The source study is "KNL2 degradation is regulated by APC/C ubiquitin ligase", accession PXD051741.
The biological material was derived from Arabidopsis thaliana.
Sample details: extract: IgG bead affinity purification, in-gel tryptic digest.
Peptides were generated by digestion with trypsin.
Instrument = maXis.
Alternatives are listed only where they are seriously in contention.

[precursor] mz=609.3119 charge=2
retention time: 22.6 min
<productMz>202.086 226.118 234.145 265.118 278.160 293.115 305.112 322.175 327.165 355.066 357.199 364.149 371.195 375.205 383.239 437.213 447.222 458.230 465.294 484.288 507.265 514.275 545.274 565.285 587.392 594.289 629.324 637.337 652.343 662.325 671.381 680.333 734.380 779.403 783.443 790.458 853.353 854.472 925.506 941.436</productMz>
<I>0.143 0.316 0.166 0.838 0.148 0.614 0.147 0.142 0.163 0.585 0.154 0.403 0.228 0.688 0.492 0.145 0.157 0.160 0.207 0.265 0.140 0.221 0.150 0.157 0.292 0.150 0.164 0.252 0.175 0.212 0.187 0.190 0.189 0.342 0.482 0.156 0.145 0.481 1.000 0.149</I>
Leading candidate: YEAAGELTHVK
ID confidence: 99%
PTMs: none | Formula: C54H84N14O18 | Explained intensity: 42% | Bond coverage: 5 of 10 | Residues whose order the peaks leave open: Y1-E2, G5-L7, H9-K11
Annotation: 383.239 is y3 +HVK | 484.288 is y4 +T | 783.443 is y7 +GEL | 854.472 is y8 +A | 925.506 is y9 +A | 293.115 is b2 +YE | 364.149 is b3 +A | 265.118 is a2 | 371.195 is internal AGEL